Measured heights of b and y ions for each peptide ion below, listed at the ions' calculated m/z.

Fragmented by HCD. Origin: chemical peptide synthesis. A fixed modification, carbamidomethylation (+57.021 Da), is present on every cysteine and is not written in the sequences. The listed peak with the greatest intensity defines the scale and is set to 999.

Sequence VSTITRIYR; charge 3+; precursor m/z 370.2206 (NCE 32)
175.119	280	y(1)
187.108	40	b(2)
304.187	10	y(4)++
338.182	60	y(2)
354.711	60	y(5)++
411.253	80	y(6)++
451.266	90	y(3)
461.777	280	y(7)++
505.293	999	y(8)++
708.415	20	y(5)

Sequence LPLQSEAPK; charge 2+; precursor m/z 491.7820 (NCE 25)
211.144	100	b(2)
244.166	50	y(2)
315.203	30	y(3)
324.228	20	b(3)
386.714	30	y(7)++
435.240	999	y(8)++
452.287	20	b(4)
531.277	50	y(5)
659.336	70	y(6)
739.398	20	b(7)
772.420	110	y(7)
869.473	70	y(8)

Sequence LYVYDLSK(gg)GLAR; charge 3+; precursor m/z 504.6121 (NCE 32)
175.119	180	y(1)
246.156	240	y(2)
277.155	679	b(2)
329.703	80	y(5)++
359.240	100	y(3)
373.219	160	y(6)++
376.223	90	b(3)
416.262	999	y(4)
429.761	230	y(7)++
487.275	120	y(8)++
539.286	10	b(4)
568.807	430	y(9)++
618.341	150	y(10)++
654.313	40	b(5)
658.399	340	y(5)
699.872	40	y(11)++
745.432	739	y(6)
858.516	360	y(7)
973.543	679	y(8)
1136.606	330	y(9)
1235.674	10	y(10)